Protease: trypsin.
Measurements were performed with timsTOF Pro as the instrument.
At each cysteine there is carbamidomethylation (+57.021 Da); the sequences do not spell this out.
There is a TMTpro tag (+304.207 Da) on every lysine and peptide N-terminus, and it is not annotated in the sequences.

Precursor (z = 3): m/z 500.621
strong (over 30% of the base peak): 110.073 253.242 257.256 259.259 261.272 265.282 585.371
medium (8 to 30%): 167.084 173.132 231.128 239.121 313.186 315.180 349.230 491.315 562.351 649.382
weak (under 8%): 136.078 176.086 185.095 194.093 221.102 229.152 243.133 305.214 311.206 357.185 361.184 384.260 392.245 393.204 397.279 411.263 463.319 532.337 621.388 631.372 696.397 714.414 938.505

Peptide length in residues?
A total of 11 residues.

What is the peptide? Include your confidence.
SVASHEPSLLR
ID confidence: 99%

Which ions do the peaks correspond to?
110.07 = immonium H, 585.37 = y5, 562.35 = b3, 649.38 = b4, 491.32 = b2, 392.25 = b1, 631.37 = b4-H2O, 621.39 = a4, 714.41 = y6, 463.32 = a2, 305.21 = cleaved tag, 384.26 = y3-NH3, 696.40 = y6-H2O, 938.51 = y8, 411.26 = internal PSLL

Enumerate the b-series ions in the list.
b1, b2, b3 and b4.

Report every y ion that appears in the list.
y5, y6 and y8.

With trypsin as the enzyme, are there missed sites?
Missed cleavages: none.